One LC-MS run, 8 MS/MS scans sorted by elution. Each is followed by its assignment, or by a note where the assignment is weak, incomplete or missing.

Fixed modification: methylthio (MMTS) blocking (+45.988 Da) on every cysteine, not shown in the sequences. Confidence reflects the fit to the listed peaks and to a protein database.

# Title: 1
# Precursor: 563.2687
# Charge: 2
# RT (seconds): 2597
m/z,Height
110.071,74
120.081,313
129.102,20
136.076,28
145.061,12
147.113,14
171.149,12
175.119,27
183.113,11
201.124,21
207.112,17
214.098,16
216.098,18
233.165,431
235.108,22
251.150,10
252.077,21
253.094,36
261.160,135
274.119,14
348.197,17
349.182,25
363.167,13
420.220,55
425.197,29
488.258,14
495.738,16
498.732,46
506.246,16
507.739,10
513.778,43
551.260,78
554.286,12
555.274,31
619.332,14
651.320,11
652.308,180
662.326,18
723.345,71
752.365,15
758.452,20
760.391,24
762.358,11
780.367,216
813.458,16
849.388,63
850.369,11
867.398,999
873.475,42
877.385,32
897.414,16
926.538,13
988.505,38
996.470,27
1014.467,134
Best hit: EVDYLTEEK, probable
Fragment ions:
129.102  y1-H2O
136.076  Y immonium
147.113  y1
201.124  a2
506.246  y4
619.332  y5
850.369  b7
897.414  y7
996.470  y8

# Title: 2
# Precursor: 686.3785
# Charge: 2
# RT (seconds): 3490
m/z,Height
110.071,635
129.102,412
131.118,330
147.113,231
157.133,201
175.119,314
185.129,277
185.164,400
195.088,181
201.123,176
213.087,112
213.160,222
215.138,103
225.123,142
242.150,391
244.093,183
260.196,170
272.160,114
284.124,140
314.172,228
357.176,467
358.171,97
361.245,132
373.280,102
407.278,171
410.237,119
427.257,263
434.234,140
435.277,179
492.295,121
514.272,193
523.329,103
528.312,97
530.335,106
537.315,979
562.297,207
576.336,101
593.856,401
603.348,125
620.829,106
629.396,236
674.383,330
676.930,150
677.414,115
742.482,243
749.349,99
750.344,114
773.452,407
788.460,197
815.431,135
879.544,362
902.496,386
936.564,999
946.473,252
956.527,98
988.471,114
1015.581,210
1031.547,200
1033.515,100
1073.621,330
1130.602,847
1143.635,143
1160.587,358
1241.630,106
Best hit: LQDLEVANQTLK, confident
Fragment ions:
129.102  y1-H2O
147.113  y1
225.123  b2-NH3
242.150  b2
260.196  y2
357.176  b3
361.245  y3
603.348  y5
620.829  y11-H2O^2
674.383  y6
773.452  y7
902.496  y8
1015.581  y9
1130.602  y10
1241.630  y11-NH3
Probable second peptide in the scan: ALLHGHIVELLR (2+, m/z 685.92): y1 175.119, b2 185.129, b5 492.295, y5 629.396, y6 742.482, y7 879.544, y8 936.564, y9 1073.621

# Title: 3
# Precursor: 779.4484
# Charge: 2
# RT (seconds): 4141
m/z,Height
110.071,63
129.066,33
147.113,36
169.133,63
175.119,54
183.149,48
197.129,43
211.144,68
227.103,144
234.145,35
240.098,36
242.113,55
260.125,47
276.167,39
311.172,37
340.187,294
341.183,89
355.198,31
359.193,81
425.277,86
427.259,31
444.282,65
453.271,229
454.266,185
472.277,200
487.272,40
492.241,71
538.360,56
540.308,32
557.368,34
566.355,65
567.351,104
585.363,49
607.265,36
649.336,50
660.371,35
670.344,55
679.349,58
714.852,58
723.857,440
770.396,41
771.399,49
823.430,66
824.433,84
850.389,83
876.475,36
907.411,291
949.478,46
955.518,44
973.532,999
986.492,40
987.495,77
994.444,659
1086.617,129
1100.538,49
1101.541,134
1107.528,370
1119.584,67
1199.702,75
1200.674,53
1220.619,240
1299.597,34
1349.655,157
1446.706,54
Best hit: TGTVLIPGTTQLTQK, probable
Fragment ions:
147.113  y1
242.113  b3-H2O
260.125  b3
341.183  b4-H2O
359.193  b4
444.282  a5
454.266  b5-H2O
472.277  b5
487.272  y9^2
557.368  a6
567.351  b6-H2O
585.363  b6
876.475  y8
955.518  y9-H2O
973.532  y9
1086.617  y10
1199.702  y11
Probable second peptide in the scan: IPELLSGGSVDSETR (2+, m/z 780.40): y1 175.119, b2 211.144, y2 276.167, b3 340.187, b4 453.271, y4 492.241, b5 566.355, y5 607.265, y8 850.389, y9 907.411, y10 994.444, y11 1107.528, y12 1220.619, y13 1349.655, y14 1446.706

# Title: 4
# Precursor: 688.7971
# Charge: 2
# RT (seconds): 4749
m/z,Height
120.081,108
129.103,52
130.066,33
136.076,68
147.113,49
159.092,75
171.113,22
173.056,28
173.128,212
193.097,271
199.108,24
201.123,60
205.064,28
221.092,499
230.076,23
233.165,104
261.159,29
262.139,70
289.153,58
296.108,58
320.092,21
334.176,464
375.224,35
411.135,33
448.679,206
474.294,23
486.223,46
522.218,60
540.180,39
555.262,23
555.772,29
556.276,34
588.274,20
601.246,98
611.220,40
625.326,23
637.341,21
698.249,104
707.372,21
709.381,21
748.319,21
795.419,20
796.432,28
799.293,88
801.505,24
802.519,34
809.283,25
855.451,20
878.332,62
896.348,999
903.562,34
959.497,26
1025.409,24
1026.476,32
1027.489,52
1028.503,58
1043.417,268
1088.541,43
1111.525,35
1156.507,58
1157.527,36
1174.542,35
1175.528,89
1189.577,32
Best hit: GYLFPTSAEDCK, confident
Fragment ions:
120.081  F immonium
129.103  y1-H2O
136.076  Y immonium
147.113  y1
171.113  internal PT-CO
193.097  a2
199.108  internal PT
221.092  b2
233.165  internal LF-CO
261.159  internal LF
296.108  y2
334.176  b3
411.135  y3
448.679  y8^2
486.223  internal PTSAE
522.218  y9^2
540.180  y4
601.246  internal PTSAED
611.220  y5
698.249  y6
799.293  y7
878.332  y8-H2O
896.348  y8
1025.409  y9-H2O
1043.417  y9
1156.507  y10

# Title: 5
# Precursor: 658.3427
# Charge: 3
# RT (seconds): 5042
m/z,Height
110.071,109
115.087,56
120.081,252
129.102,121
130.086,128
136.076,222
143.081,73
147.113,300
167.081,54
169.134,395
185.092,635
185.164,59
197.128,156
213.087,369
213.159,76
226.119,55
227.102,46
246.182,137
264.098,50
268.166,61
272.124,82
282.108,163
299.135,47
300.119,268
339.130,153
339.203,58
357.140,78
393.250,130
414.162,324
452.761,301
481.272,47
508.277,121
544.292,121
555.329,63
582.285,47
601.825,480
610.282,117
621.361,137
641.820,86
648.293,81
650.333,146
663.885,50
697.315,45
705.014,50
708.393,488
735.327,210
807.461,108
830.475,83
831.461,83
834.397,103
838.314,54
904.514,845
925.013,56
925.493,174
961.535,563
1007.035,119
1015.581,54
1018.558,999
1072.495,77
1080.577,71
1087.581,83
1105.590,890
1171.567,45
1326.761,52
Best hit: VLAPQISFGPEVSSEEQR, possible
Fragment ions:
120.081  F immonium
185.164  a2
213.159  b2
648.293  y5
735.327  y6
834.397  y7
Probable second peptide in the scan: DPSGGPVSLDFVK (2+, m/z 659.34): y1 147.113, b2 213.087, y2 246.182, b3 300.119, b4 357.140, y3 393.250, b5 414.162, y4 508.277, b7 610.282, y5 621.361, b8 697.315, y6 708.393, y7 807.461, y8 904.514, y9 961.535, y10 1018.558, b11 1072.495, y11 1105.590, b12 1171.567

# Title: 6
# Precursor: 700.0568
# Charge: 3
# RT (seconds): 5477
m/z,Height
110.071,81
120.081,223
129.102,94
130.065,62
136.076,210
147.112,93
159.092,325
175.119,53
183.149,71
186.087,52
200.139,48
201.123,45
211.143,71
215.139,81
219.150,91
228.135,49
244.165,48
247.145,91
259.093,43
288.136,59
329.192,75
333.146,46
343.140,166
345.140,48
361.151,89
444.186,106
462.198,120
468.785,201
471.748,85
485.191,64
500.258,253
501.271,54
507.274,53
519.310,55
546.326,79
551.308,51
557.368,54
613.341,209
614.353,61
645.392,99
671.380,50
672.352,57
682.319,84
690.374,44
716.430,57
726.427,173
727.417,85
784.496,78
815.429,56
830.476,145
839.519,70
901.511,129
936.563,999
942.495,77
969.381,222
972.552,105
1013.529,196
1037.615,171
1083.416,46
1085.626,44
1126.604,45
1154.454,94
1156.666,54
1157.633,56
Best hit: SKLEDIANAALAANAVTQVAK, confident
Fragment ions:
129.102  y1-H2O
147.112  y1
200.139  y2-H2O
201.123  y2-NH3
471.748  b9^2
507.274  b10^2
546.326  y5
614.353  y13^2
645.392  y6
671.380  y14^2
716.430  y7
830.476  y8
901.511  y9
942.495  b9
972.552  y10
1013.529  b10
1085.626  y11
1126.604  b11
1156.666  y12

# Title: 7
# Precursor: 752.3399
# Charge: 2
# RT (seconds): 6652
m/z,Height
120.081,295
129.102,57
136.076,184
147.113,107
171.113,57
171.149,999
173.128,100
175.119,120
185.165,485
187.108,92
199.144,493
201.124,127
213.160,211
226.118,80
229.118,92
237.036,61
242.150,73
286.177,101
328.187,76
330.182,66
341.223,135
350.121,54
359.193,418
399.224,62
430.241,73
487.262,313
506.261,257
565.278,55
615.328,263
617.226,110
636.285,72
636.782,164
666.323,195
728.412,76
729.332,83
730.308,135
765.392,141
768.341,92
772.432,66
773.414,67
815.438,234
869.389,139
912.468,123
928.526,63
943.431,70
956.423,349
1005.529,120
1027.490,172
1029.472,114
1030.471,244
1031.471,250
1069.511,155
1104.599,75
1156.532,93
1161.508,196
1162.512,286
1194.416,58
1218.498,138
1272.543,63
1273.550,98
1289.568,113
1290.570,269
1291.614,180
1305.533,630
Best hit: VVSCLSTCIFPDK, confident
Fragment ions:
120.081  F immonium
129.102  y1-H2O
147.113  y1
171.149  a2
199.144  b2
286.177  b3
350.121  internal SCL
359.193  y3
506.261  y4
768.341  y6
869.389  y7
956.423  y8
1069.511  y9
1218.498  y10
1305.533  y11

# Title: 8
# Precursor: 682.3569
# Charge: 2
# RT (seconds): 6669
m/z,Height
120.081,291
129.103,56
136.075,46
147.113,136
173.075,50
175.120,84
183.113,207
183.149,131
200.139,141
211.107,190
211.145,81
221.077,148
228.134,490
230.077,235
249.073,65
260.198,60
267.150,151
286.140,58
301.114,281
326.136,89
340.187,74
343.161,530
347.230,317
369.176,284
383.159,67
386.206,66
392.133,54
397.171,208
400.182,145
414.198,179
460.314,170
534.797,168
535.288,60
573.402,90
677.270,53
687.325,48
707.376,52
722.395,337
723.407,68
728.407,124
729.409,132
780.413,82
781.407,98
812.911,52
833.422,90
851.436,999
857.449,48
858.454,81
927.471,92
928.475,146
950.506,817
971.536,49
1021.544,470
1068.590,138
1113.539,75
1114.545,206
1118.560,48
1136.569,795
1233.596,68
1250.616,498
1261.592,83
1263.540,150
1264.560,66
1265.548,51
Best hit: INDAVECLLSLK, confident
Fragment ions:
129.103  y1-H2O
147.113  y1
200.139  a2
211.107  b2-NH3
228.134  b2
230.077  internal ND
260.198  y2
286.140  internal DAV
301.114  internal NDA
326.136  b3-NH3
343.161  b3
347.230  y3
386.206  a4
392.133  internal ECL
397.171  b4-NH3
400.182  internal NDAV
414.198  b4
460.314  y4
573.402  y5
722.395  y6
833.422  y7-H2O
851.436  y7
950.506  y8
1021.544  y9
1118.560  y10-H2O
1136.569  y10
1233.596  y11-NH3
1250.616  y11

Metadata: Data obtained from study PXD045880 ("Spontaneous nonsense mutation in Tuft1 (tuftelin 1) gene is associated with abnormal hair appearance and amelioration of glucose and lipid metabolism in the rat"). The specimen is from Rattus norvegicus. Sample details: strain: BXH6 recombinant inbred; material: liver; genotype: Tuft1 nonsense mutant. Protein digestion was performed with trypsin. Fragmentation was carried out by HCD, with Orbitrap Exploris 480 as the instrument.